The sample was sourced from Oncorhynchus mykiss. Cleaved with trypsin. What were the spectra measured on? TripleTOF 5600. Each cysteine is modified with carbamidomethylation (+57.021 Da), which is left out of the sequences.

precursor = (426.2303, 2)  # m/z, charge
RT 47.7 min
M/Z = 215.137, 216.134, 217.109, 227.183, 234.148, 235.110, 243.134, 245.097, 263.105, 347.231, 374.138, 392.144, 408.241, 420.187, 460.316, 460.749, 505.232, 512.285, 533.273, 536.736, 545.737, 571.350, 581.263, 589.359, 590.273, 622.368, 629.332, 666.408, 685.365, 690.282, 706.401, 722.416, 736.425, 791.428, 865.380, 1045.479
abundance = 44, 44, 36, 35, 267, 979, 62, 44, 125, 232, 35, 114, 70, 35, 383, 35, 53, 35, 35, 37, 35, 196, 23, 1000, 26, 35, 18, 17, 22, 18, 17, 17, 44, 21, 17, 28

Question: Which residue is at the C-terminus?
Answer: Lysine, K.

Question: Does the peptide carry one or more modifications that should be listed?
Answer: No, there is none to report.

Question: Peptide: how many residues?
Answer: The peptide is 7 residues long.

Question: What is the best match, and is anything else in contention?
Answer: DFELISK 0.99

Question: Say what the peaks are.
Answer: 216.134 (y2-H2O) | 234.148 (y2) | 235.110 (a2) | 243.134 (internal EL) | 245.097 (b2-H2O) | 263.105 (b2) | 347.231 (y3) | 374.138 (b3-H2O) | 392.144 (b3) | 460.316 (y4) | 505.232 (b4) | 571.350 (y5-H2O) | 589.359 (y5) | 736.425 (y6)

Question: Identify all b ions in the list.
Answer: b2, b3 and b4.

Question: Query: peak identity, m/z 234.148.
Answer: The signal at m/z 234.148 corresponds to y2, namely the last 2 residues (SK), charge 1+.

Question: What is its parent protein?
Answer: Sorting nexin-2 (GSONMT00060818001, A0A060XJE2), residues 1245 to 1251 (other genes whose proteins hold it: 1).

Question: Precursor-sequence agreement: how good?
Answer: The error is +2.8 ppm relative to the theoretical m/z of 426.2291.